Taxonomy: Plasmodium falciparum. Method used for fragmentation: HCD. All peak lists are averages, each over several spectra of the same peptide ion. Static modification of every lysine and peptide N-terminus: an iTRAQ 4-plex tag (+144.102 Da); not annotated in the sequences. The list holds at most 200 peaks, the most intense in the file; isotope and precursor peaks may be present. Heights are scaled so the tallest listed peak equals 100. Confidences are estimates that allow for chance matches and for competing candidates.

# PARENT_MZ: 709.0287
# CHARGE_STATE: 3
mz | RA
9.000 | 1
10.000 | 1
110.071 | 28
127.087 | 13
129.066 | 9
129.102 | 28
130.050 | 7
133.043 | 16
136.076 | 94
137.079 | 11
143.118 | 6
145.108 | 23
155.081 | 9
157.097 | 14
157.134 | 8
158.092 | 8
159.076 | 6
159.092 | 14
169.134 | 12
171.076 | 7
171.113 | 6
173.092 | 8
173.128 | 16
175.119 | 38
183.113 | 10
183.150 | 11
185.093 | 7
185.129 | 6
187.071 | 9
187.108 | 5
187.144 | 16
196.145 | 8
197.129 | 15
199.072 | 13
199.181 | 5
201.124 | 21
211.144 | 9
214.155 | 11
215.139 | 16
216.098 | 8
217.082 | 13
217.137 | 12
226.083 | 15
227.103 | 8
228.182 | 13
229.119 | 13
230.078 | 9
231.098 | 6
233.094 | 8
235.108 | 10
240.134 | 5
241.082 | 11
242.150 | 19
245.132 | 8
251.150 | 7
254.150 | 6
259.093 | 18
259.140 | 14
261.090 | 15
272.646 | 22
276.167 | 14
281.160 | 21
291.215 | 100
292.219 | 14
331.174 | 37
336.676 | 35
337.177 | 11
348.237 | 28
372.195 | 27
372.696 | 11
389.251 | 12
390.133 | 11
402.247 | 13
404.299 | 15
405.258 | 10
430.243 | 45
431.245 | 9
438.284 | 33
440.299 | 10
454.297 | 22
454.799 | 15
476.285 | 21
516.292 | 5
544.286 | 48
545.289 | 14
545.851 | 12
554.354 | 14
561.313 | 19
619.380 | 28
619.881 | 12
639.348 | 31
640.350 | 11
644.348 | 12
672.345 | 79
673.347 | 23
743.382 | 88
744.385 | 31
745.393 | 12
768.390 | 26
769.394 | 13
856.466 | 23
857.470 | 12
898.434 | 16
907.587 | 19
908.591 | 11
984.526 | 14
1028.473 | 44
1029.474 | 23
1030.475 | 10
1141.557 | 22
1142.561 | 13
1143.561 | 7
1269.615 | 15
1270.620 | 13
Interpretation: ADVNQAIQIMEEYSITR
Estimated confidence: confident, 99%
Theoretical neutral mass: 2124.0643 Da; Intensity explained: 47%
Ion assignments: 175.119 [y1 +R], 276.167 [y2 +T], 389.251 [y3 +I], 476.285 [y4 +S], 639.348 [y5 +Y], 768.390 [y6 +E], 1028.473 [y8 +ME], 1141.557 [y9 +I], 1269.615 [y10 +Q], 331.174 [b2 +AD], 430.243 [b3 +V], 544.286 [b4 +N], 672.345 [b5 +Q], 743.382 [b6 +A], 856.466 [b7 +I], 984.526 [b8 +Q], 158.092 [y1-NH3], 259.140 [y2-NH3], 402.247 [a3], 516.292 [a4], 644.348 [a5], 390.133 [int. MEE], 136.076 [Y immonium], 145.108 [cleaved tag], 137.079 [Y immonium 13C], 431.245 [b3 13C], 545.289 [b4 13C], 640.350 [y5 13C], 673.347 [b5 13C], 744.385 [b6 13C], 745.393 [b6 13C2], 769.394 [y6 13C], 857.470 [b7 13C], 1029.474 [y8 13C], 1030.475 [y8 13C2], 1142.561 [y9 13C], 1143.561 [y9 13C2], 1270.620 [y10 13C]